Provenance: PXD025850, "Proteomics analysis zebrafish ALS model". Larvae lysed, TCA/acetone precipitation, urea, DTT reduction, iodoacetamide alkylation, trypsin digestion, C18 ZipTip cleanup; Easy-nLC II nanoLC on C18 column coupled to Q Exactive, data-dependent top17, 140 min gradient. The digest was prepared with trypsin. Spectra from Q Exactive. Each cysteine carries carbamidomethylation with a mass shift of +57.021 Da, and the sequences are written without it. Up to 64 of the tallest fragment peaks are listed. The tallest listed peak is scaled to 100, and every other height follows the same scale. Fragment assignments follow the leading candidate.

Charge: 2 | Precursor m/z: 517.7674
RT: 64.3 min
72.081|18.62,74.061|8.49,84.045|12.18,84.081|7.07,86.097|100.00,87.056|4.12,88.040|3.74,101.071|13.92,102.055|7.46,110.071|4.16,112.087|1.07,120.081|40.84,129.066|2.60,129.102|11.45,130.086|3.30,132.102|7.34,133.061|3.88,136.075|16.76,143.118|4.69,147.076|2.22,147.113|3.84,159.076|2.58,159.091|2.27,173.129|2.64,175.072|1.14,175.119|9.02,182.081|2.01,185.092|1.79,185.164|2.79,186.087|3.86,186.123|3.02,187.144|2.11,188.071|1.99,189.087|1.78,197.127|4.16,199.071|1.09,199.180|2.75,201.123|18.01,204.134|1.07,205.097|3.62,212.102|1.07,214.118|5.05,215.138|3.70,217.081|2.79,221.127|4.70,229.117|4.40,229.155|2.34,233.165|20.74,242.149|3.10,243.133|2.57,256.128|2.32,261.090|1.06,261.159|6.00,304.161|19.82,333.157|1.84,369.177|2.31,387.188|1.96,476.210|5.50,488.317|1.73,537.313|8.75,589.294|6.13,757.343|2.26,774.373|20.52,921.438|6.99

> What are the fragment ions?
86.097 imm(L/I) | 120.081 imm(F) | 233.165 a2 | 774.373 y7 | 304.161 y2 | 101.071 imm(Q) | 84.045 imm(E-H2O) | 175.119 y1 | 102.055 imm(E) | 921.438 y8 | 589.294 y5 | 261.159 b2 | 476.210 y4 | 186.087 GQ internal | 88.040 imm(D) | 205.097 FG internal | 242.149 QL internal | 757.343 y7-NH3 | 333.157 FGQ internal | 112.087 imm(R-NH3)

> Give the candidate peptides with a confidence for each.
IFGQLGDER
Confidence: confident

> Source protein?
Nuclear pore membrane glycoprotein 210 (nup210, F1QC46), residues 554 to 562.

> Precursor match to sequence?
Error +1.0 ppm vs. calculated m/z 517.7669.

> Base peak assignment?
m/z 86.097, ion imm(L/I), the immonium ion of leucine or isoleucine.